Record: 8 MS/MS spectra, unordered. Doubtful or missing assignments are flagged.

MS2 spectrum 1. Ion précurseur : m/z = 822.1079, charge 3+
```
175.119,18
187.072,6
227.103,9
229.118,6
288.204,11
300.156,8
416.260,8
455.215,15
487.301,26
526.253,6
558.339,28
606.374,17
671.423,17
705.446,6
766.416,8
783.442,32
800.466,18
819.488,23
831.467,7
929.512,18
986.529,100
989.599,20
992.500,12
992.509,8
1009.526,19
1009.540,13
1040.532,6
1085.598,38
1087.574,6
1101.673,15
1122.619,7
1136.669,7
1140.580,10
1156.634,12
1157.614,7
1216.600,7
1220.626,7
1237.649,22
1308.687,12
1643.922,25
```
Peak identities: 175.12 -> y1+ +R | 288.20 -> y2+ +L | 416.26 -> y3+ +Q | 487.30 -> y4+ +A | 558.34 -> y5+ +A | 671.42 -> y6+ +L | 800.47 -> y7+ +E | 929.51 -> y8+ +E | 986.53 -> y9+ +G | 1085.60 -> y10+ +V | 1156.63 -> y11+ +A | 1009.53 -> b9+ | 1122.62 -> b10+ +L | 1237.65 -> b11+ +D | 1308.69 -> b12+ +A | 783.44 -> y7-NH3+ | 992.51 -> b9-NH3+ | 1220.63 -> b11-NH3+ | 187.07 -> internal DA | 229.12 -> internal LD | 300.16 -> internal LDA
Candidates, best first:
* [Carbamidomethyl]-IVKGLDNPDLDAAVGEELAAQLR	40%
* IVKGLDNPD[Carbamidomethyl]LDAAVGEELAAQLR	10%
* IVKGLD[Carbamidomethyl]NPDLDAAVGEELAAQLR	10%
* IVK[Carbamidomethyl]GLDNPDLDAAVGEELAAQLR	10%
* anything else	30%

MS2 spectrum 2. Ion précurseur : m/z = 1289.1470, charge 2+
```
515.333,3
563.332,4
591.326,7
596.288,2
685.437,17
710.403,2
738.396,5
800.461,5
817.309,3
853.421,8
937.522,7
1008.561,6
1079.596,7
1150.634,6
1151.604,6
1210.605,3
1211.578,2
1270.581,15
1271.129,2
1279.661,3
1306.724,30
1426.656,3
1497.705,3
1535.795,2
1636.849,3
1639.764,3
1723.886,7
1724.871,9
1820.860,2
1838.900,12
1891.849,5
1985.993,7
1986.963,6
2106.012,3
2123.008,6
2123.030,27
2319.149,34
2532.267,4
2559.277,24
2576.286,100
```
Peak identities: 515.33 -> y4+ | 685.44 -> y6+ +AV | 800.46 -> y7+ +D | 937.52 -> y8+ +H | 1008.56 -> y9+ +A | 1079.60 -> y10+ +A | 1150.63 -> y11+ +A | 1306.72 -> y13+ +GV | 1535.80 -> y15+ +ND | 1636.85 -> y16+ +T | 1723.89 -> y17+ +S | 1838.90 -> y18+ +D | 2123.03 -> y20+ +HF | 2319.15 -> y22+ +PV | 1210.61 -> y23++ +T | 591.33 -> b6+ | 738.40 -> b7+ +F | 853.42 -> b8+ +D | 1270.58 -> b12+ | 1426.66 -> b14+ +GV | 1497.71 -> b15+ +A | 1639.76 -> b17+ +AA | 1891.85 -> b19+ +HD | 2106.01 -> y20-NH3+ | 563.33 -> a6+ | 710.40 -> a7+ | 2576.29 -> precursor+ | 596.29 -> internal PVHFD
Candidates, best first:
* GVTPVHFDSTNDGVAAAHDAVNLLR via the M+1 peak	99%

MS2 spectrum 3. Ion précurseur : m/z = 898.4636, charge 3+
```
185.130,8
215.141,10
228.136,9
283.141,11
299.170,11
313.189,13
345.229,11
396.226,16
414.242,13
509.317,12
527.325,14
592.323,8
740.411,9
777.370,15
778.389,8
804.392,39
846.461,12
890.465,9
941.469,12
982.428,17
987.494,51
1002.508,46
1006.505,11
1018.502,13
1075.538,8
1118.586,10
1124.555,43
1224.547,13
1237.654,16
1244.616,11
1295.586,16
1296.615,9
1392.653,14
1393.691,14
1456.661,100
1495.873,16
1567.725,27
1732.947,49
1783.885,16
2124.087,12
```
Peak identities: 592.32 -> y5+ | 804.39 -> y7+ +PD | 941.47 -> y8+ +H | 1456.66 -> y13+ | 185.13 -> b2+ +IA | 313.19 -> b3+ +Q | 414.24 -> b4+ +T | 527.33 -> b5+ +L | 1567.73 -> y14-NH3+ | 1018.50 -> y18-H2O++ | 1075.54 -> y19-NH3++ | 396.23 -> b4-H2O+ | 509.32 -> b5-H2O+
Candidates, best first:
* IAQTLLNLAK[Carbamyl]QPDAMTHPDGM[Oxidation]QIK	35%
* anything else	65%

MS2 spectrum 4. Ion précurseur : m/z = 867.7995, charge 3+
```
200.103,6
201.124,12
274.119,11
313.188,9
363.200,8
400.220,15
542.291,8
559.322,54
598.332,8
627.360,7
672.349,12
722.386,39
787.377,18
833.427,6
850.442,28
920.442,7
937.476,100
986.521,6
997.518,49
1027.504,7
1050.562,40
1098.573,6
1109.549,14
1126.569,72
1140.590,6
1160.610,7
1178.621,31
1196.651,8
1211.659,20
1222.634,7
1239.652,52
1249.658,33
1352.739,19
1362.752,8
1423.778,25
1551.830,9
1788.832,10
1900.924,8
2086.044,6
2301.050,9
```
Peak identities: 363.20 -> y3+ +STR | 559.32 -> y5+ +PV | 722.39 -> y6+ +Y | 850.44 -> y7+ +Q | 937.48 -> y8+ +S | 1050.56 -> y9+ +L | 1178.62 -> y10+ +Q | 1249.66 -> y11+ +A | 1362.75 -> y12+ +L | 598.33 -> b5+ | 1126.57 -> b9+ | 1239.65 -> b10+ +I | 1352.74 -> b11+ +L | 1423.78 -> b12+ +A | 1551.83 -> b13+ +Q | 542.29 -> y5-NH3+ | 920.44 -> y8-NH3+ | 1160.61 -> y10-H2O+ | 1109.55 -> b9-NH3+ | 1222.63 -> b10-NH3+ | 1098.57 -> a9+ | 1211.66 -> a10+ | 200.10 -> internal AQ | 201.12 -> internal LS | 313.19 -> internal LAQ | 400.22 -> internal AQLS
Candidates, best first:
* VDLNRPMK[Carbamyl]EILAQLSQYPVSTR	90%

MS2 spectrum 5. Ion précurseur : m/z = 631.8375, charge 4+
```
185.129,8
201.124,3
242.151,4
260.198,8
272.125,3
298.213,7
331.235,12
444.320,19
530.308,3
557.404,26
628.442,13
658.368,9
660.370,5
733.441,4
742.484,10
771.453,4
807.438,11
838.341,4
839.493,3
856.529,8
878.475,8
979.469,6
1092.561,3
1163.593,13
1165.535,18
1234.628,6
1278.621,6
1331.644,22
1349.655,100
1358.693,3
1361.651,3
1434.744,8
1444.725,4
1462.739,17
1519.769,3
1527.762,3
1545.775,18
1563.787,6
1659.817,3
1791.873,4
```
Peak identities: no assignments
Candidates, best first: unidentified

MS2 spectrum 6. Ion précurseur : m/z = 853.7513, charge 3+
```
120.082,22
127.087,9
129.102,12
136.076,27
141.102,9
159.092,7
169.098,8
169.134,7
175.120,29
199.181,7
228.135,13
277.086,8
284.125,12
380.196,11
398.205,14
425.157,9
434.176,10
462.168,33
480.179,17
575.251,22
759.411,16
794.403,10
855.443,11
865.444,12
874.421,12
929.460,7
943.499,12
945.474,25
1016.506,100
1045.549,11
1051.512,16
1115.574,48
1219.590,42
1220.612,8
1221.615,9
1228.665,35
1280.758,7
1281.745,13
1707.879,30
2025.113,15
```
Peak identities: 175.12 -> y1+ +R | 794.40 -> y6+ | 865.44 -> y7+ +A | 1051.51 -> y9+ +DA | 1219.59 -> y11+ +PA | 120.08 -> imm. F
Candidates, best first:
* AATPPVSALTM[Oxidation]DPAPADAAC[Carbamidomethyl]LQAFR via the M+1 peak	60%
* anything else	40%

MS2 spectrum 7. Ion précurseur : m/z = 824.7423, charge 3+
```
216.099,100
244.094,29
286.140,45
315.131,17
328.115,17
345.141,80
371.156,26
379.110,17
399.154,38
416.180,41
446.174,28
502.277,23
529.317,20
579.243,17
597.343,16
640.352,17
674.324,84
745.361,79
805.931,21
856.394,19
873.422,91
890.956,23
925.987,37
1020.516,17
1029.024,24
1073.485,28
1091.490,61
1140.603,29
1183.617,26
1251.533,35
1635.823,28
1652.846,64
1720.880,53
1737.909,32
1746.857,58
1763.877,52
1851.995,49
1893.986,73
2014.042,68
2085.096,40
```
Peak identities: 529.32 -> y4+ | 1183.62 -> y10+ | 1652.85 -> y15+ | 890.96 -> y16++ +Q | 1893.99 -> y17+ +L | 1029.02 -> y18++ +Y | 216.10 -> b2+ +TN | 345.14 -> b3+ +E | 416.18 -> b4+ +A | 579.24 -> b5+ +Y | 640.35 -> y5-NH3+ | 1635.82 -> y15-NH3+ | 1763.88 -> y16-NH3+ | 1020.52 -> y18-NH3++ | 328.12 -> b3-NH3+ | 399.15 -> b4-NH3+ | 674.32 -> b6-H2O+ | 244.09 -> internal NE | 315.13 -> internal NEA
Candidates, best first:
* TNEAYLQGQLGNPKGEDQPNK[Carbamyl]K	35%
* anything else	65%

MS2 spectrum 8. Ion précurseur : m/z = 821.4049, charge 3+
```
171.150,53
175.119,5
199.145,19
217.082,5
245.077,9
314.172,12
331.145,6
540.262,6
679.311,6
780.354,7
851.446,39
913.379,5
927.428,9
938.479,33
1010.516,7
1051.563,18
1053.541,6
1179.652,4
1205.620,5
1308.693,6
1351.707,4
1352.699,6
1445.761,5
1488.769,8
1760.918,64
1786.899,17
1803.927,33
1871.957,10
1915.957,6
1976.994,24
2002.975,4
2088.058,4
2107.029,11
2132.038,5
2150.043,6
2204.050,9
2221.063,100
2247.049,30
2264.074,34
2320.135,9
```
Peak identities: no assignments
Candidates, best first: unknown

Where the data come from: Source organism: Enterobacter cloacae. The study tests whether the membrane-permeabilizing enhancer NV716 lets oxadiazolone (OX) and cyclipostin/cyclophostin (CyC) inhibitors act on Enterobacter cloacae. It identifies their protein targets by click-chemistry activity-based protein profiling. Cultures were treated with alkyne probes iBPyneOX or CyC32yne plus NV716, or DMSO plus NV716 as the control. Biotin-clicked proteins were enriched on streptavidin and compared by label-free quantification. The protease here was trypsin. Measured on Q Exactive Plus. Fragments with a clear isotope pattern were recalculated as singly charged ions.